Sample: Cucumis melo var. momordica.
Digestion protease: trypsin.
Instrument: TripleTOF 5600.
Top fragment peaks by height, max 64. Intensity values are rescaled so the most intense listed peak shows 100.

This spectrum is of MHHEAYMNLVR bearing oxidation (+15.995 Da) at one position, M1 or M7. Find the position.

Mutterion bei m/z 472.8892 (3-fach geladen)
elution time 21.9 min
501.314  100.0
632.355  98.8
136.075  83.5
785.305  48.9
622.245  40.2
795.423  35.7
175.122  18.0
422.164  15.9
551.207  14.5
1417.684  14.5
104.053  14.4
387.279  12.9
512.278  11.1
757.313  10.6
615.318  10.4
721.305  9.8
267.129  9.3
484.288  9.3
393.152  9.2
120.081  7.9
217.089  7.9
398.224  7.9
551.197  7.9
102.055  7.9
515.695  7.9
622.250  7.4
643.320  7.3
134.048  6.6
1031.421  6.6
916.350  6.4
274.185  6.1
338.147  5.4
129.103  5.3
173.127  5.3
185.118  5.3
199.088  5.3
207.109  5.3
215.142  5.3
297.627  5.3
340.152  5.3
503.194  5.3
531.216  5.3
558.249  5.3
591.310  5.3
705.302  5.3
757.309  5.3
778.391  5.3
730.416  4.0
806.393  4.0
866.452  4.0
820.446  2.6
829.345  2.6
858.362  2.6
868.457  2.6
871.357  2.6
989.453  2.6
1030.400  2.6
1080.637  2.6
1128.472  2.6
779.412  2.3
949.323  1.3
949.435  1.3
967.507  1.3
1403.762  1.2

The peptide is M[+15.9949]HHEAYMNLVR, with the modification on M1. A modification at M1 accounts for b5 at 622.245, y5 at 632.355 and b6 at 785.305, whereas one at M7 does not.

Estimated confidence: very likely, 95%
Annotated peaks: 175.122 = y1, 274.185 = y2, 387.279 = y3, 501.314 = y4, 632.355 = y5, 795.423 = y6, 866.452 = y7, 422.164 = b3, 551.207 = b4, 622.245 = b5, 785.305 = b6, 393.152 = b6++, 916.350 = b7, 1030.400 = b8, 515.695 = b8++, 484.288 = y4-NH3, 615.318 = y5-NH3, 778.391 = y6-NH3, 134.048 = b2-H2O++, 558.249 = b5-CH4SO, 721.305 = b6-CH4SO, 757.313 = a6, 338.147 = internal HEA, 102.055 = immonium E, 104.053 = immonium M, 136.075 = immonium Y